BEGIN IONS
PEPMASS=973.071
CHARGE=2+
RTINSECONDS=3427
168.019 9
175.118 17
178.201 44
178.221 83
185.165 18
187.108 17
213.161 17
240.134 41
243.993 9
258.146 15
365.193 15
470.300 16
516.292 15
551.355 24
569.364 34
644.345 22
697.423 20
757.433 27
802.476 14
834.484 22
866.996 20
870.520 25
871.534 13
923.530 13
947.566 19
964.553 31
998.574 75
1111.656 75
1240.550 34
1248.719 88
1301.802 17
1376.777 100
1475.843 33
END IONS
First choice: VIEKVQHIQLLQQNVR (very high, 99%)
Modified residues: none; Calculated mass: 1944.1269 Da; Explained intensity: 80%; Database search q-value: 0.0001
Assignments:
m/z 175.118: y1
m/z 185.165: a2
m/z 213.161: b2
m/z 240.134: int EK-H2O
m/z 258.146: int EK
m/z 365.193: int VQH
m/z 470.300: b4
m/z 516.292: y4
m/z 551.355: b5-H2O
m/z 569.364: b5
m/z 644.345: y5
m/z 697.423: b6
m/z 757.433: y6
m/z 802.476: y13^2
m/z 834.484: b7
m/z 866.996: y14^2
m/z 870.520: y7
m/z 923.530: y15^2
m/z 947.566: b8
m/z 964.553: precursor-NH3^2
m/z 998.574: y8
m/z 1111.656: y9
m/z 1248.719: y10
m/z 1301.802: b11
m/z 1376.777: y11
m/z 1475.843: y12

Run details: Material from Macaca mulatta was analysed. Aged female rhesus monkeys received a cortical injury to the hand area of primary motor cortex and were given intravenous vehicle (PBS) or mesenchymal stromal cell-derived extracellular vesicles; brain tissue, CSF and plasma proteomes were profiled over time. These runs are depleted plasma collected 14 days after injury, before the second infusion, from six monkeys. For digestion, trypsin was used. Measured on Orbitrap Fusion Lumos (HCD).